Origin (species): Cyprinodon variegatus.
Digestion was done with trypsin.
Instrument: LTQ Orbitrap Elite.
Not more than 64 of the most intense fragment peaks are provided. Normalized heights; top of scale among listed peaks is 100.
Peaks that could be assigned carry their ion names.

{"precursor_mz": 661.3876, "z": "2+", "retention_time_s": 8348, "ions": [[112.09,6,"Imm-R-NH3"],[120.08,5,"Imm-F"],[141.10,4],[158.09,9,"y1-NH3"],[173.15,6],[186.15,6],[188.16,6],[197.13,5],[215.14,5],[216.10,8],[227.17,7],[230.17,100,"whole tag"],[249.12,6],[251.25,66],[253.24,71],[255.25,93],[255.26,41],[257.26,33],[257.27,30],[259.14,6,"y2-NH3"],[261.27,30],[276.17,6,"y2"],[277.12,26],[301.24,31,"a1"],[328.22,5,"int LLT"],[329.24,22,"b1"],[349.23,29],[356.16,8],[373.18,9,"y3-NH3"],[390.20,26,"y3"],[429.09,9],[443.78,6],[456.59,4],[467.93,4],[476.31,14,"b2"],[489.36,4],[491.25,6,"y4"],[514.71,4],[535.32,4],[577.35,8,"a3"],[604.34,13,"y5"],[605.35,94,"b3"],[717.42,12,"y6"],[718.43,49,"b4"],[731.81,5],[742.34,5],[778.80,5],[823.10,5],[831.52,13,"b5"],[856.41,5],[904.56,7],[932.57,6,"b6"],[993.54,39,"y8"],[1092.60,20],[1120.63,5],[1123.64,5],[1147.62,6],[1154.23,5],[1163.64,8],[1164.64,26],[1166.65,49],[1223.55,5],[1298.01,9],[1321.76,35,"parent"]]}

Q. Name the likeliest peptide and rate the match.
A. [+229.1629]-VFELLTNTR
Posterior probability: 99%

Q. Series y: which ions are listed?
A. y2, y3, y4, y5, y6 and y8.

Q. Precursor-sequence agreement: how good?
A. The error is +0.2 ppm relative to the theoretical m/z of 661.3875.